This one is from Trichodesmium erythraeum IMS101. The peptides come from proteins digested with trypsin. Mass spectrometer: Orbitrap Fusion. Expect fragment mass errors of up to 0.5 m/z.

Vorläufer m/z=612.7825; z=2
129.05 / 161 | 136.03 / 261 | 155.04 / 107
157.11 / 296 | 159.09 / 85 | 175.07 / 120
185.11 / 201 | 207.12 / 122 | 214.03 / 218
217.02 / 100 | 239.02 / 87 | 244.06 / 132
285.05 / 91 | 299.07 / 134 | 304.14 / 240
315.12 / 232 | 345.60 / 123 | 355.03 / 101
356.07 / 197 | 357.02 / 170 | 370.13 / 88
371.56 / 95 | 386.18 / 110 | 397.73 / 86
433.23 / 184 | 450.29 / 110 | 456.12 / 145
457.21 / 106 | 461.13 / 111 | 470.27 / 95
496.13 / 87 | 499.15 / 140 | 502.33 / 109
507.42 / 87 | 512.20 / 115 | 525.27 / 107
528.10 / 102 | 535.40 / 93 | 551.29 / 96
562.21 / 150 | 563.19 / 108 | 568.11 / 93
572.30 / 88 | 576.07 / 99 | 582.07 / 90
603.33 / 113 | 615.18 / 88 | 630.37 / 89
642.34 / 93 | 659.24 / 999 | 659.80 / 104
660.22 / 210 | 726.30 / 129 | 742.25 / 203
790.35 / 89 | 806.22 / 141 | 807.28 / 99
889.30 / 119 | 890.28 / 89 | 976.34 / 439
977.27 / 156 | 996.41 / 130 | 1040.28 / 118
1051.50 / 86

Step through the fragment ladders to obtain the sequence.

The precursor, m/z 612.7825 with charge state 2+, has neutral mass 1223.550 Da.

y series, C-terminal end first, starting from the mass of water plus a proton (19.018):
y1 175.07: +156.05 = R
y2 304.14: +129.07 = E
y3 433.23: +129.09 = E
y4 562.21: +128.98 = E
y5 659.24: +97.03 = P
y6 806.22: +146.98 = a gap consistent with F, or M(+15.99)
y8 1040.28: +234.06 = perhaps A + Y, or F + S, or H + P, or M(+15.99) + S (order unknown)
From the last y ion to the whole peptide (MH+): 184.28 = perhaps A + L/I, or P + S (order unknown)

These singly charged ions give only part of the sequence: <gap 184.28><gap 234.06><gap 146.98>PEEER.

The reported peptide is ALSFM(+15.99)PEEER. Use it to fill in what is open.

184.28 = AL (calculated 184.121)
234.06 = SF (calculated 234.100)
146.98 = M(+15.99) (calculated 147.035)
Peptide mass: 1223.549 Da (calculated).

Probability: 99%
Assigned peaks:
175.07 → y_1
304.14 → y_2
433.23 → y_3
562.21 → y_4
659.24 → y_5
806.22 → y_6
1040.28 → y_8
185.11 → b_2
244.06 → a_3
157.11 → a_2 or y_1-H2O